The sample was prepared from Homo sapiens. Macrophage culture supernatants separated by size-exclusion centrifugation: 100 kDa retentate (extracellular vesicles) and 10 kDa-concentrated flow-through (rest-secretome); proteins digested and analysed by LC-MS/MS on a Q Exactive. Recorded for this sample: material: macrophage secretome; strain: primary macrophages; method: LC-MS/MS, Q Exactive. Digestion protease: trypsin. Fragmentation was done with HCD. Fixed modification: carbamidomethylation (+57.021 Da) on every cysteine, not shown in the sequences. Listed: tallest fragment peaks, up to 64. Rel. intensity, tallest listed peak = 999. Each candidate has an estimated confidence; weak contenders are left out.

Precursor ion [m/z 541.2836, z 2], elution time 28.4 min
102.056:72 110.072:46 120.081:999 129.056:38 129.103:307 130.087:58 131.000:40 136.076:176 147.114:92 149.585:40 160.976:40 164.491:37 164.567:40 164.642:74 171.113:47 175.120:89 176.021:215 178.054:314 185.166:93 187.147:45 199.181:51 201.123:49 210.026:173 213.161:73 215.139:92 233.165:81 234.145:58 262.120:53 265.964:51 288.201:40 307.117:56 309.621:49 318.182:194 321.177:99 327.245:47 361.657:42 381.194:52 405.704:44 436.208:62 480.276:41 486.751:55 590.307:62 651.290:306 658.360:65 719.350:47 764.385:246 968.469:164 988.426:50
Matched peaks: F immonium at 120.081, y1-H2O at 129.103, y1-NH3 at 130.087, y1 at 147.114, b2 at 171.113, int(IT) at 215.139, y2 at 234.145, b3 at 318.182, y3 at 321.177, y4 at 436.208, y6 at 651.290, y7 at 764.385, y9 at 968.469
Match: LGFITNN(+0.98)SSK
Posterior probability: 0.90
Alternative assignments: LGFITN(+0.98)NSSK - 0.05
Positional isomers that this scan does not fully resolve.
Molecular formula: C47H76N12O17 | Bonds covered: 8 of 9 | Source protein: Glycerol-3-phosphate phosphatase (PGP, A6NDG6) | Organism: Homo sapiens | Observed mass: 1080.553 Da